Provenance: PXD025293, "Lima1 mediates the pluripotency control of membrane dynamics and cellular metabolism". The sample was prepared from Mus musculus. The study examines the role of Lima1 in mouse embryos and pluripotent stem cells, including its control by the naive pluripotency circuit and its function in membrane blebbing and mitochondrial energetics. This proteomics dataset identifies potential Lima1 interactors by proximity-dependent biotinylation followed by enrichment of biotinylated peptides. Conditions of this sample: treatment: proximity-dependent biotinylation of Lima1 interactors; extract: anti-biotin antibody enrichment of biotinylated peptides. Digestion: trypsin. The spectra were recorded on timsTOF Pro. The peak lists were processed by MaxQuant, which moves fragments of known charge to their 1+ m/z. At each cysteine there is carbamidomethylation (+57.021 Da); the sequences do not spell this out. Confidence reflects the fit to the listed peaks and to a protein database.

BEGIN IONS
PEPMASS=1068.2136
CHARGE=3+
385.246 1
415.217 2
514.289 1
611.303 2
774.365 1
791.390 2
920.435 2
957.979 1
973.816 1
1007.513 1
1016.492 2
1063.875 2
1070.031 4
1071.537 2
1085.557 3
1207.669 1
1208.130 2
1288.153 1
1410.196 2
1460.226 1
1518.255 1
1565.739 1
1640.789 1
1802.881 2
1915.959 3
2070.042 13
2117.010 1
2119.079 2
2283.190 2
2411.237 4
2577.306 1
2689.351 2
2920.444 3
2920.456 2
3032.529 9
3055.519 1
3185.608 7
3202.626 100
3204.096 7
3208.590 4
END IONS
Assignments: 1085.557: y9, 1565.739: y14, 957.979: y17++, 1007.513: y18++, 2283.190: y21, 1288.153: y23++, 2689.351: y24, 1460.226: y26++, 973.816: y26+++, 3032.529: y27, 385.246: b4, 514.289: b5, 791.390: b7, 920.435: b8, 611.303: b6-NH3, 774.365: b7-NH3, 1016.492: b9-NH3, 3202.626: prec
Possible identities:
1. VALTENYELVGVIVHSGQAHAGHYYSFIK	very likely
Molecular formula: C148H220N38O42
Error: -1.8 ppm
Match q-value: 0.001
Source protein: Ubiquitin carboxyl-terminal hydrolase 24 (Usp24, B1AY13)
Residues: 1945-1973
Taxon: Mus musculus
Precursor neutral mass: 3201.619 Da
Residues whose order the peaks leave open: V1-A2, L9-G11, I13-H15, S16-H20, A21-K29